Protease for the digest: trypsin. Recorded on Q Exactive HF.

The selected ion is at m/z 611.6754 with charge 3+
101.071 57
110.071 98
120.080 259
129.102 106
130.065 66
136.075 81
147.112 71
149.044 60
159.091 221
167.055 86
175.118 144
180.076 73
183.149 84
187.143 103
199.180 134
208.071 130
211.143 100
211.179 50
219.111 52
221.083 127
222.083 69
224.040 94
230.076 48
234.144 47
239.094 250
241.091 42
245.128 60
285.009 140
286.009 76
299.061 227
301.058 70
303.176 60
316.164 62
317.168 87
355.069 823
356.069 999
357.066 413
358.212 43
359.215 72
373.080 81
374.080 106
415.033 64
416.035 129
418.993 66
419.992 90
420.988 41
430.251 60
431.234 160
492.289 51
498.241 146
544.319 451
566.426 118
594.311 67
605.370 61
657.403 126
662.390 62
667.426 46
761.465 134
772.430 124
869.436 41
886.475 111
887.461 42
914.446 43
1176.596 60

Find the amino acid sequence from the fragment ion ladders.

Taking the precursor at m/z 611.6754 with its charge of 3+, we get a neutral mass of 1832.004 Da.

Stepping through the y ions from the C-terminus, beginning from water plus a proton (19.018):
y1 175.118: +156.100 = R
y2 303.176: +128.058 = Q
y3 431.234: +128.058 = Q
y4 544.319: +113.085 = L/I
y5 657.403: +113.084 = L/I
y6 772.430: +115.027 = D
y7 886.475: +114.045 = N
Going from the last y ion to the whole peptide (MH+): 946.54 = a gap, not read here

Here is the b series, read from the N-terminus and starting from a proton (1.007):
b(n) 492.289: +491.282 = a gap, not read here
b(n) 605.370: +113.081 = L/I
b(n) 662.390: +57.020 = G
b(n) 761.465: +99.075 = V
b(n) 1176.596: +415.131 = a gap, not read here

The complement of y 886.475 lies 186.08 from b 761.465: W

Together the steps give <491.282>LGVWNDLLQQR, with each open stretch written as its mass. L = Leu or Ile.

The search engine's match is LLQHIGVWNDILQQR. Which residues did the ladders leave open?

491.282 Da is LLQH, whose residues add up to 491.286.
Peptide mass: 1832.006 Da (calculated).

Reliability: very high, 99%
Explained peaks: y1 (175.118), y2 (303.176), y3 (431.234), y4 (544.319), y5 (657.403), y6 (772.430), y7 (886.475), b4 (492.289), b5 (605.370), b6 (662.390), b7 (761.465), b10 (1176.596), y7-17 (869.436), a2 (199.180), Imm-Q (101.071), Imm-H (110.071), Imm-W (159.091)